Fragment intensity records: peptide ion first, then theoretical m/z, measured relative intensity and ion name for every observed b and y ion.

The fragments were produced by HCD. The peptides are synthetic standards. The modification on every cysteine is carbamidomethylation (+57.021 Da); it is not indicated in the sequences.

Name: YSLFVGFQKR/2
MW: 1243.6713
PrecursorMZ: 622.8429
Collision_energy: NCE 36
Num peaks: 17
175.119 200 y1
251.103 250 b2
303.214 40 y2
318.185 50 y5++
364.187 70 b3
367.719 80 y6++
431.272 50 y3
441.253 100 y7++
497.795 40 y8++
511.255 20 b4
541.311 30 y9++
578.341 110 y4
635.362 999 y5
734.431 769 y6
881.499 659 y7
994.583 210 y8
1081.615 120 y9

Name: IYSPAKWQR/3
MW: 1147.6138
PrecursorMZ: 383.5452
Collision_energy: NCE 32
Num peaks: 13
175.119 180 y1
277.155 50 b2
303.178 130 y2
309.180 110 y4++
344.698 110 y5++
393.224 999 y6++
436.741 410 y7++
489.257 659 y3
518.272 30 y8++
617.352 539 y4
688.389 639 y5
785.442 420 y6
872.474 50 y7

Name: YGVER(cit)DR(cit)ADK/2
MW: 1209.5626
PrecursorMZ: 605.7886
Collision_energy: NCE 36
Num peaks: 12
147.113 260 y1
221.092 999 b2
262.140 250 y2
320.160 200 b3
333.177 529 y3
449.203 120 b4
490.262 100 y4
605.289 270 y5
606.288 70 b5
762.374 40 y6
891.417 60 y7
1047.506 30 y9

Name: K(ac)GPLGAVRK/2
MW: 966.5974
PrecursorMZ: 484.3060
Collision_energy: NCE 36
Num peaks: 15
147.113 50 y1
228.134 370 b2
303.214 60 y2
322.216 30 y6++
325.187 250 b3
370.742 400 y7++
399.253 90 y8++
438.271 40 b4
473.319 110 y4
495.293 10 b5
530.341 999 y5
643.425 410 y6
740.478 789 y7
797.499 789 y8
821.499 10 b8

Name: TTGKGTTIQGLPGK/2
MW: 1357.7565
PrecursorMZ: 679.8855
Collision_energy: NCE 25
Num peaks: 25
147.113 50 y1
203.103 50 b2
204.134 30 y2
301.187 999 y3
388.219 60 b4
414.271 30 y4
445.241 40 b5
471.293 90 y5
473.254 10 b10++
546.288 30 b6
550.327 80 y11++
578.838 370 y12++
599.351 60 y6
629.362 110 y13++
647.336 20 b7
712.435 40 y7
760.420 60 b8
813.483 50 y8
888.479 60 b9
914.531 70 y9
945.500 60 b10
971.552 320 y10
1058.584 539 b11
1099.647 10 y11
1156.668 80 y12

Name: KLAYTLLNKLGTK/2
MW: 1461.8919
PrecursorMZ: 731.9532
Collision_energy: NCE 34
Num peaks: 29
147.113 531 y1
242.186 343 b2
248.160 281 y2
305.182 687 y3
313.223 406 b3
418.266 468 y4
443.790 31 y8++
476.287 281 b4
494.314 94 y9++
546.361 343 y5
575.845 125 y10++
577.334 125 b5
611.364 406 y11++
658.900 62 b12++
660.404 562 y6
667.906 250 y12++
690.419 156 b6
773.488 687 y7
803.503 125 b7
886.572 531 y8
917.545 343 b8
987.620 843 y9
1045.641 62 b9
1150.683 593 y10
1158.724 125 b10
1215.746 62 b11
1221.720 999 y11
1316.794 94 b12
1334.804 375 y12

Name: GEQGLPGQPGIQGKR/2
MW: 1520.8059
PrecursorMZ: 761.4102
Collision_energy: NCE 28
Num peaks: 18
175.119 20 y1
187.071 80 b2
315.130 40 b3
360.235 20 y3
372.151 130 b4
485.235 180 b5
488.294 20 y4
519.296 260 y10++
575.838 30 y11++
604.349 30 y12++
668.378 50 y13++
755.452 270 y7
767.368 50 b8
883.511 20 y8
940.532 40 y9
1037.585 999 y10
1150.669 10 y11
1207.691 50 y12

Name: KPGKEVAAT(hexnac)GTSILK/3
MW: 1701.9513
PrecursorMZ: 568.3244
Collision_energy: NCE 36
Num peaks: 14
147.113 666 y1
226.155 344 b2
260.197 999 y2
283.176 429 b3
373.281 129 y3
411.271 225 b4
460.313 193 y4
540.314 118 b5
561.361 118 y5
582.330 161 y10++
618.382 333 y6
639.382 183 b6
710.420 225 b7
781.457 236 b8

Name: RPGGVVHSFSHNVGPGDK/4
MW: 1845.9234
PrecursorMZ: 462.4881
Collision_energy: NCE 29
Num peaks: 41
147.113 230 y1
208.611 40 y4++
262.140 50 y2
286.656 10 y6++
319.161 40 y3
343.677 20 y7++
352.204 250 b7++
368.204 70 b4
387.869 270 b11+++
395.720 100 b8++
412.206 50 y8++
416.214 250 y4
425.883 999 b12+++
427.871 190 y12+++
455.723 60 y9++
458.906 180 b13+++
460.893 30 y13+++
467.272 350 b5
469.254 40 b9++
473.235 769 y5
477.913 160 b14+++
512.770 180 b10++
529.257 80 y10++
564.281 70 y17+++
566.341 400 b6
567.613 120 b17+++
572.304 360 y6
572.773 350 y11++
581.299 200 b11++
638.321 170 b12++
641.302 140 y12++
686.347 140 y7
687.855 40 b13++
690.836 20 y13++
703.400 20 b7
716.366 60 b14++
910.438 20 y9
937.500 20 b9
1024.532 30 b10
1057.506 10 y10
1144.538 10 y11

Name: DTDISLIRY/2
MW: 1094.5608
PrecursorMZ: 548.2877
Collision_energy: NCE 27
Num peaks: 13
182.081 30 y1
217.082 160 b2
332.109 430 b3
338.182 110 y2
445.193 50 b4
451.266 130 y3
532.225 40 b5
564.350 170 y4
645.309 10 b6
651.382 999 y5
764.466 220 y6
879.493 380 y7
914.494 30 b8

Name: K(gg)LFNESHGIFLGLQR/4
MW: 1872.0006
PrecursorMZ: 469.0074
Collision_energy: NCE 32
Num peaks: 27
175.119 100 y1
208.634 30 y3++
237.145 20 y4++
293.687 10 y5++
303.178 350 y2
356.229 80 b2
416.262 180 y3
473.283 999 y4
485.741 90 b7++
503.298 40 b3
514.251 430 b8++
520.804 10 y9++
570.793 280 b9++
586.367 100 y5
617.341 10 b4
644.328 130 b10++
685.862 30 y12++
729.380 20 b12++
733.436 30 y6
746.383 20 b5
759.397 10 y13++
833.415 20 b6
846.520 10 y7
903.541 30 y8
970.474 10 b7
1027.496 30 b8
1140.580 30 b9

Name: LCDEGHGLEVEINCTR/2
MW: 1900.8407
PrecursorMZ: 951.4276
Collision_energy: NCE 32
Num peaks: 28
175.119 110 y1
274.122 80 b2
276.167 30 y2
389.149 80 b3
436.197 50 y3
550.240 140 y4
663.324 180 y5
664.325 310 y11++
692.836 50 y12++
712.272 210 b6
757.357 150 y13++
769.293 170 b7
792.367 280 y6
814.870 110 y14++
882.377 110 b8
891.435 290 y7
894.886 240 y15++
1011.420 130 b9
1020.478 360 y8
1110.488 50 b10
1133.562 200 y9
1190.583 999 y10
1239.531 110 b11
1327.642 150 y11
1352.615 40 b12
1384.664 170 y12
1513.706 30 y13
1628.733 100 y14

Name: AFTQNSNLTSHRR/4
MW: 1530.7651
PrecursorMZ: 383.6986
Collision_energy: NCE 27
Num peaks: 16
175.119 250 y1
219.113 300 b2
234.643 60 y3++
278.159 300 y4++
320.160 170 b3
324.177 20 y8+++
328.683 989 y5++
385.225 999 y6++
438.560 30 y11+++
442.246 989 y7++
448.219 110 b4
485.762 649 y8++
542.784 809 y9++
562.262 60 b5
606.813 230 y10++
657.337 90 y11++